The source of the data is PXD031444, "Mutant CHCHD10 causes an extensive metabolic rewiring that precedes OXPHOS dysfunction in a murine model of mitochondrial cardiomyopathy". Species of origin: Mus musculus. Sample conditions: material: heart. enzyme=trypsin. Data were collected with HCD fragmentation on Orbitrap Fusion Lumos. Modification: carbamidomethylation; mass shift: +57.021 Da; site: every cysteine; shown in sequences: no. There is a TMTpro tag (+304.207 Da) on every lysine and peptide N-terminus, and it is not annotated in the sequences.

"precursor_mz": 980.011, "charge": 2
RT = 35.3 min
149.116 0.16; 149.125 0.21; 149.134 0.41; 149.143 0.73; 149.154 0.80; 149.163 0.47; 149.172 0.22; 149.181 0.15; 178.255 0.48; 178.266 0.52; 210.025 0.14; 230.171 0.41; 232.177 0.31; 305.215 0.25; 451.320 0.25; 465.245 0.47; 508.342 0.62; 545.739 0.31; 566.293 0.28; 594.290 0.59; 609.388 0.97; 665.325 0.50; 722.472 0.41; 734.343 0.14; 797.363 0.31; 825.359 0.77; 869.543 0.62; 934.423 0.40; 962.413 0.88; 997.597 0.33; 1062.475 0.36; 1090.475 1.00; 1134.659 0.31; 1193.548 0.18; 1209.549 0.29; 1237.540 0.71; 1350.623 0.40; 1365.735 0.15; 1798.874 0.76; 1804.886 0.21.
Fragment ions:
ion	m/z
whole tag	305.215
y1	451.320
b1	465.245
y2	508.342
b6++	545.739
a2	566.293
b2	594.290
y3	609.388
b3	665.325
y4	722.472
a4	797.363
b4	825.359
y5	869.543
a5	934.423
b5	962.413
y6	997.597
a6	1062.475
b6	1090.475
y7	1134.659
a7	1209.549
b7	1237.540
b8	1350.623
y9	1365.735
Best match: CEACHQFITGK
Match confidence: confident
Runners-up: none
Modifications: only the fixed ones; Matched intensity: 64%; Bonds covered: 10 of 10; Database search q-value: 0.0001; Measured neutral mass: 1958.007 Da; Order taken from the database: none